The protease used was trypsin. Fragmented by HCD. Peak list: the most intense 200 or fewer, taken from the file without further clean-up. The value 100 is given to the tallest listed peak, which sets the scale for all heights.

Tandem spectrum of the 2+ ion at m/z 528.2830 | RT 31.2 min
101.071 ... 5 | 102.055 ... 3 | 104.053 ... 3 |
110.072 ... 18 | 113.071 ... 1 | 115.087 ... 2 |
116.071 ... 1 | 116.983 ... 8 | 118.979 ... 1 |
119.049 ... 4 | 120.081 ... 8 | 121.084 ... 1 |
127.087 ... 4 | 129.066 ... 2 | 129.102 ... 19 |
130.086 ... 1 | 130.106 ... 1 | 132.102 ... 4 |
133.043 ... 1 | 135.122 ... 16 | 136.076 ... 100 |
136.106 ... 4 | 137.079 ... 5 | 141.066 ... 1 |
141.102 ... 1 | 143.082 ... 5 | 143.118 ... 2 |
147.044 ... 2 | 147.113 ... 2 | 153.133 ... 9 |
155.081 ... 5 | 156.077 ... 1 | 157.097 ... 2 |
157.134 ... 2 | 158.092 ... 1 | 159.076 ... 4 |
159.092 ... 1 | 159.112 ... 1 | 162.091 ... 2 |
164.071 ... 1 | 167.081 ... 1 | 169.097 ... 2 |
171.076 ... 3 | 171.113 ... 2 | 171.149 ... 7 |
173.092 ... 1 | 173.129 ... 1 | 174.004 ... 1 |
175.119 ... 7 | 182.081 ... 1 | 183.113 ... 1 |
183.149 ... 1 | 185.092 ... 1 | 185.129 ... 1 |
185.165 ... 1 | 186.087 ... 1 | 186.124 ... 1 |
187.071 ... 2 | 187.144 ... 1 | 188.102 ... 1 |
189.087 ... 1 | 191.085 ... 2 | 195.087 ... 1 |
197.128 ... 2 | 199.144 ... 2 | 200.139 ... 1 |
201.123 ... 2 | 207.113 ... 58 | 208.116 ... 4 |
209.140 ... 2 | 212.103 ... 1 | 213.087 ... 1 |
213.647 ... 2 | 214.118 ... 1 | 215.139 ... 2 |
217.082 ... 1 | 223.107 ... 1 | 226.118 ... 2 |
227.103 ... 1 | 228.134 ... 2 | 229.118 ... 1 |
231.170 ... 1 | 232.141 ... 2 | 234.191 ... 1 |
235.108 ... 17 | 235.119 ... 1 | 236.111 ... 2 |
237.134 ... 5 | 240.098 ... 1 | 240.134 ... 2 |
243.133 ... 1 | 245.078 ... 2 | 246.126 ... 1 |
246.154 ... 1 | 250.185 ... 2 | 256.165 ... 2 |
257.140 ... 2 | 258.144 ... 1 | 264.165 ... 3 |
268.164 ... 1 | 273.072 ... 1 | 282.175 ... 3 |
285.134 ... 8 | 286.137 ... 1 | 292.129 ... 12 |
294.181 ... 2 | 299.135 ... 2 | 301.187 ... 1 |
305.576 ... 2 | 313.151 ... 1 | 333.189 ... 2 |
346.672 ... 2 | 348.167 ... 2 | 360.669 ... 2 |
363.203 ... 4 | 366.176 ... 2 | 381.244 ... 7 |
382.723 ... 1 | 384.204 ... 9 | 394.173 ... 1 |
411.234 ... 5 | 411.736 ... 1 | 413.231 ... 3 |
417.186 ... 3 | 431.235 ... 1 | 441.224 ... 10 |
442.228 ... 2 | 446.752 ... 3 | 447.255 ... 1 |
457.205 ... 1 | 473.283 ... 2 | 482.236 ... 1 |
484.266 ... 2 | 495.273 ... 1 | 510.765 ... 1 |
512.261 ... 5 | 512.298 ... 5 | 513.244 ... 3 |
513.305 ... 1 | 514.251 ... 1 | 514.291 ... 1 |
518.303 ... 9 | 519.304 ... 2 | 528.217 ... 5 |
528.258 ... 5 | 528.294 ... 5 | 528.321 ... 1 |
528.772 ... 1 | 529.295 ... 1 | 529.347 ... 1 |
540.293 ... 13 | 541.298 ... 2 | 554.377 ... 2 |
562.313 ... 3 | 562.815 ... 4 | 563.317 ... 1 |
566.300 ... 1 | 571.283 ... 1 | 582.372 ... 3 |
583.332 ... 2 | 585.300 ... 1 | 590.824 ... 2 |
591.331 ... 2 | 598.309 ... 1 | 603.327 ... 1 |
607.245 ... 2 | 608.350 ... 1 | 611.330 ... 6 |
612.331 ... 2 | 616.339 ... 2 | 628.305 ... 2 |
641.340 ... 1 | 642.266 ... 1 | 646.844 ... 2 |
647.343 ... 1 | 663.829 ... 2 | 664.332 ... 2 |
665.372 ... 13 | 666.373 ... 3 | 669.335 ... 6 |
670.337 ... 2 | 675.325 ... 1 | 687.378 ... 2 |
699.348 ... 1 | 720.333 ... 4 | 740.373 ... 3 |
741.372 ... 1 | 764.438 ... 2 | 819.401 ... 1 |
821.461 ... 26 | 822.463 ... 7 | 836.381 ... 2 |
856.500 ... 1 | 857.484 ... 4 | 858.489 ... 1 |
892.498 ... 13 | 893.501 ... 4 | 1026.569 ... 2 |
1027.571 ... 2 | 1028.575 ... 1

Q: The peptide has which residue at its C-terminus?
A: That is lysine (K).

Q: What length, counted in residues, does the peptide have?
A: It contains 9 residues.

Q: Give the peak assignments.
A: y1 153.13 | y2 282.18 | y3 381.24 | y4 518.30 | y5 665.37 | y5++ 333.19 | y6 764.44 | y6++ 382.72 | y7 821.46 | y7++ 411.23 | y8 892.50 | y8++ 446.75 | b2 235.11 | b3 292.13 | b6 675.33 | y1-H2O 135.12 | y1-NH3 136.11 | y2-H2O 264.17 | a2 207.11 | internal AG-CO 101.07 | internal AG 129.07 | internal GV-CO 129.10 | internal GV 157.10 | internal VE-CO 201.12 | internal HV-CO 209.14 | internal AGV 228.13 | internal VE 229.12 | internal HV 237.13 | internal FH-CO 257.14 | internal FH 285.13 | internal HVE-H2O 348.17 | internal HVE 366.18 | internal VFH 384.20 | internal GVFH 441.22 | internal FHVE 513.24 | immonium E 102.06 | immonium H 110.07 | immonium F 120.08 | immonium Y 136.08 | immonium F M+1 121.08 | internal GV-CO M+1 130.11 | immonium Y M+1 137.08 | a2 M+1 208.12 | b2 M+1 236.11 | internal FH-CO M+1 258.14 | internal FH M+1 286.14 | y7++ M+1 411.74 | internal GVFH M+1 442.23 | y8++ M+1 447.26 | internal FHVE M+1 514.25 | y4 M+1 519.30 | y5 M+1 666.37 | y7 M+1 822.46 | y8 M+1 893.50

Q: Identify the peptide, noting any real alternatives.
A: YAGVFHVEK[Label:13C(6)] - 99%

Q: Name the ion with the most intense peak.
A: The identity of the m/z 136.076 peak is immonium Y: the immonium ion of tyrosine.

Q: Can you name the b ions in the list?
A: b2, b3 and b6.